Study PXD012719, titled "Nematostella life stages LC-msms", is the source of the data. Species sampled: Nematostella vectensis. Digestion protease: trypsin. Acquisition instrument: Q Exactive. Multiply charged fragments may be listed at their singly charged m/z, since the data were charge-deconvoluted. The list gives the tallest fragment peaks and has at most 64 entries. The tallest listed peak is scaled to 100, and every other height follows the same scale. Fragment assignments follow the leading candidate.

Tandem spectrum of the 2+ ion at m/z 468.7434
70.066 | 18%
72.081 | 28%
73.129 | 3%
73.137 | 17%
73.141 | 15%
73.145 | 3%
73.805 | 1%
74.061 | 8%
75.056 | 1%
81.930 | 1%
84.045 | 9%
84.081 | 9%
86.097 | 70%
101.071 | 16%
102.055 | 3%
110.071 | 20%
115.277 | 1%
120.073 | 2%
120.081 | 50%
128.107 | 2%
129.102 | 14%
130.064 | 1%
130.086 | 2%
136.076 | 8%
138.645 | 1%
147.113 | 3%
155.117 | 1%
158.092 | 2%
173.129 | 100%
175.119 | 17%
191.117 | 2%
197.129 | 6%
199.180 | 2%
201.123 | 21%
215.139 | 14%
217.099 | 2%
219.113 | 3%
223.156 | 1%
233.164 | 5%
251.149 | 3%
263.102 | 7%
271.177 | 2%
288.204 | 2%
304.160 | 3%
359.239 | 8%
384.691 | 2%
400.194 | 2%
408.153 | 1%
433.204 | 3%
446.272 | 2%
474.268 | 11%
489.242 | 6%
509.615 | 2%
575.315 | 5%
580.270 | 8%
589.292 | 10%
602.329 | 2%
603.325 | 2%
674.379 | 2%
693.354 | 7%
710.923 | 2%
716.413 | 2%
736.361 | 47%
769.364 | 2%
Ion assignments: {"a2": 173.129, "Imm-L/I": 86.097, "Imm-F": 120.081, "y6": 736.361, "Imm-V": 72.081, "b2": 201.123, "y1": 175.119, "y4": 474.268, "y5": 589.292, "a1": 74.061, "y3": 359.239, "FD internal": 263.102, "y2-NH3": 271.177, "y2": 288.204, "y1-NH3": 158.092}
Call: TVFDDAIR 99%
Calculated mass: 935.4712 Da
Mass error: +1.1 ppm
Backbone bonds with an ion: 6 of 7
Source protein: Ras-related C3 botulinum toxin substrate 1 (NEMVEDRAFT_v1g172175, A7SMN7)
Location: 167-174
Taxon: Nematostella vectensis